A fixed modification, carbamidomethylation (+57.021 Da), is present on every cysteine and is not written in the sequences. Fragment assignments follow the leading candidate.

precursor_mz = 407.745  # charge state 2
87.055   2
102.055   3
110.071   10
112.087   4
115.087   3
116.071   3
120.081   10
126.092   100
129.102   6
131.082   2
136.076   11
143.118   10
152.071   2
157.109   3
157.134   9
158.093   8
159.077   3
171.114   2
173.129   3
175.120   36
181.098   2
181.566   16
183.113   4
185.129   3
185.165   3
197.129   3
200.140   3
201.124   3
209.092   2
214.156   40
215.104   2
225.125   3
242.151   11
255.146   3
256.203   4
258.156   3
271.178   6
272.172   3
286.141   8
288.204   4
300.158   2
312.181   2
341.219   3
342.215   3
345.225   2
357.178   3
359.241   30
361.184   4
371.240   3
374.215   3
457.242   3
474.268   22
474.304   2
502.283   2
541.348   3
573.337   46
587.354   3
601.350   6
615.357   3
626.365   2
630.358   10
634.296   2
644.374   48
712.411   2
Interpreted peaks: y_1 175.120, y_2 288.204, y_3 359.241, y_4 474.268, y_5 573.337, y_6 644.374, b_2 242.151, b_3 341.219, y_1-18 157.109, y_1-17 158.093, y_2-17 271.178, y_3-17 342.215, y_4-17 457.242, y_6-18 626.365, b_2-17 225.125, a_1 143.118, a_2 214.156, AL-28 internal 157.134, AV internal 171.114, AL internal 185.129, VD internal 215.104, AVD internal 286.141, DAL internal 300.158, AVDA internal 357.178, imm R-17 112.087, imm K(ac)-17 126.092
Best candidate: K[Acetyl]AVDALR
Probability correct: 95%
Also possible: none close
Calculated monoisotopic mass: 813.4709 Da | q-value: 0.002 | Species: Saccharomyces cerevisiae | Neutral mass: 813.475 Da

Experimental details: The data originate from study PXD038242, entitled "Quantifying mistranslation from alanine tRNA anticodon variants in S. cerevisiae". Organism: Saccharomyces cerevisiae. Experimental condition: material: cells; medium: medium lacking leucine and uracil. For digestion, trypsin was used. The spectra come from Orbitrap Eclipse, and fragmentation was by HCD.